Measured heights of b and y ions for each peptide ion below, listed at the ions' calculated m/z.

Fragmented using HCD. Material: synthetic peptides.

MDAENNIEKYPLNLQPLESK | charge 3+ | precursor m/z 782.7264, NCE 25
(147.113, 3) = y1
(234.145, 22) = y2
(247.075, 37) = b2
(318.112, 26) = b3
(363.187, 5) = y3
(407.737, 3) = y7++
(447.154, 16) = b4
(464.759, 4) = y8++
(476.271, 2) = y4
(523.235, 4) = b9++
(561.197, 7) = b5
(569.827, 67) = y10++
(573.324, 100) = y5
(604.766, 9) = b10++
(651.359, 11) = y11++
(653.293, 11) = b11++
(675.240, 9) = b6
(701.383, 30) = y6
(709.835, 8) = b12++
(715.406, 16) = y12++
(766.856, 10) = b13++
(779.927, 42) = y13++
(788.324, 18) = b7
(814.467, 27) = y7
(823.398, 14) = b14++
(836.469, 22) = y14++
(887.427, 9) = b15++
(893.491, 24) = y15++
(917.367, 11) = b8
(928.510, 52) = y8
(950.512, 42) = y16++
(1015.034, 22) = y17++
(1041.594, 15) = y9
(1045.462, 12) = b9
(1050.552, 36) = y18++
(1057.017, 3) = b18++
(1100.533, 3) = b19++
(1108.066, 24) = y19++
(1138.647, 53) = y10
(1208.525, 32) = b10
(1301.710, 6) = y11
(1418.662, 3) = b12
(1532.705, 1) = b13
(1558.848, 1) = y13
(1773.848, 1) = b15

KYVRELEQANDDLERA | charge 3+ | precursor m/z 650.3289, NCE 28
(246.156, 7) = y2
(375.199, 7) = y3
(459.756, 11) = b7++
(488.283, 22) = y4
(523.785, 16) = b8++
(559.304, 15) = b9++
(603.310, 15) = y5
(616.325, 13) = b10++
(673.839, 8) = b11++
(718.337, 17) = y6
(731.352, 6) = b12++
(779.876, 7) = y13++
(829.411, 27) = y14++
(832.380, 29) = y7
(903.417, 24) = y8
(910.942, 100) = y15++
(918.504, 12) = b7
(1031.475, 7) = y9

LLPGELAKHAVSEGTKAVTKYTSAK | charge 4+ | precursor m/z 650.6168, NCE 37
(147.113, 100) = y1
(218.150, 39) = y2
(227.175, 57) = b2
(305.182, 68) = y3
(406.230, 76) = y4
(548.822, 14) = y10++
(569.293, 79) = y5
(627.856, 11) = y12++
(697.388, 50) = y6
(697.392, 50) = y20+++
(735.894, 24) = y14++
(740.406, 12) = y21+++
(785.428, 15) = y15++
(798.436, 100) = y7
(816.459, 11) = b16++
(820.946, 28) = y16++
(889.476, 22) = y17++
(897.504, 49) = y8
(968.541, 72) = y9
(1096.636, 15) = y10

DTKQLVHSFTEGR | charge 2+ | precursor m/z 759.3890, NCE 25
(175.119, 8) = y1
(232.140, 23) = y2
(345.177, 9) = b3
(361.183, 3) = y3
(462.231, 7) = y4
(473.235, 13) = b4
(586.320, 18) = b5
(587.304, 15) = y10++
(609.299, 7) = y5
(651.352, 37) = y11++
(685.388, 25) = b6
(696.331, 36) = y6
(701.875, 100) = y12++
(822.447, 23) = b7
(833.390, 76) = y7
(909.479, 5) = b8
(932.458, 45) = y8
(1045.542, 27) = y9
(1173.601, 19) = y10
(1286.638, 6) = b11

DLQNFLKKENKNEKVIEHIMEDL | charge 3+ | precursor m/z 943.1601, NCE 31
(132.102, 26) = y1
(229.118, 57) = b2
(247.129, 47) = y2
(357.177, 38) = b3
(376.171, 22) = y3
(471.220, 39) = b4
(507.212, 43) = y4
(618.288, 59) = b5
(620.296, 14) = y5
(679.875, 40) = b11++
(735.369, 10) = y12++
(736.896, 14) = b12++
(757.355, 43) = y6
(799.416, 12) = y13++
(801.418, 35) = b13++
(856.438, 18) = y14++
(865.465, 35) = b14++
(886.398, 26) = y7
(914.999, 37) = b15++
(920.959, 13) = y15++
(971.541, 41) = b16++
(985.007, 21) = y16++
(999.482, 23) = y8
(1036.063, 32) = b17++
(1049.054, 25) = y17++
(1104.592, 100) = b18++
(1105.596, 66) = y18++
(1161.134, 69) = b19++
(1226.645, 26) = y10
(1226.655, 26) = b20++
(1236.152, 18) = y20++